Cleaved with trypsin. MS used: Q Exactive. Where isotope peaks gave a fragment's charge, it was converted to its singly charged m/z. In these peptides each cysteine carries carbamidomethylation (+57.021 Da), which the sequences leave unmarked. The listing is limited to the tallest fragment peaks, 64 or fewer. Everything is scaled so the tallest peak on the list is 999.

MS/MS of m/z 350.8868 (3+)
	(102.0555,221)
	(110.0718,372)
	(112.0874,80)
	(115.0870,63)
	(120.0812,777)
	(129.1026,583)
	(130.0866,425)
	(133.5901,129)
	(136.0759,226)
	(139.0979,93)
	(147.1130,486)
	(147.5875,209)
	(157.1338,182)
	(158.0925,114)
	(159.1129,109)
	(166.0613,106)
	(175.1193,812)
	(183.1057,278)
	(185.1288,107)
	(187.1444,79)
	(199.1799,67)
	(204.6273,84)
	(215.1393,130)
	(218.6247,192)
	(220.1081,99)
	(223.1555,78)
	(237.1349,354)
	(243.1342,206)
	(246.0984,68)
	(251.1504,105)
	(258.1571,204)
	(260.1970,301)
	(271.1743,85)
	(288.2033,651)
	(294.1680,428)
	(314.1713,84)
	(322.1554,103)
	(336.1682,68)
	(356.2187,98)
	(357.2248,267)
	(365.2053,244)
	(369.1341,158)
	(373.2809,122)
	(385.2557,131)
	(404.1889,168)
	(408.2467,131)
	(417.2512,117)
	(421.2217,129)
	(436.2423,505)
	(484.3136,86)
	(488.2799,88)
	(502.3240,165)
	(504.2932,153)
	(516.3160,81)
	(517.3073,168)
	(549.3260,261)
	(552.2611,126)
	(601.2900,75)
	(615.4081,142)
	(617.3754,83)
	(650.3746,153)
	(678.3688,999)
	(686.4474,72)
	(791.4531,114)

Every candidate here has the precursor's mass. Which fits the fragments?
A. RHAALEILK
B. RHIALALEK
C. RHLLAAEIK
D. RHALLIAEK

Answer: A
Totals of matched b and y ions: 16 for A, 3 for B, 5 for C and 6 for D.

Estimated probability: 99%
Explained peaks: 102.0555: imm. E | 110.0718: imm. H | 112.0874: imm. R-NH3 | 129.1026: y1-H2O | 130.0866: y1-NH3 | 147.1130: y1 | 147.5875: b2²⁺ | 157.1338: internal AL-CO | 183.1057: b3²⁺ | 185.1288: internal AL | 187.1444: y3²⁺ | 215.1393: internal LE-CO | 218.6247: b4²⁺ | 243.1342: internal LE | 260.1970: y2 | 294.1680: b2 | 314.1713: internal ALE | 356.2187: internal LEI | 365.2053: b3 | 373.2809: y3 | 408.2467: a4 | 436.2423: b4 | 484.3136: y4-H2O | 502.3240: y4 | 549.3260: b5 | 615.4081: y5 | 650.3746: a6 | 678.3688: b6 | 686.4474: y6 | 791.4531: b7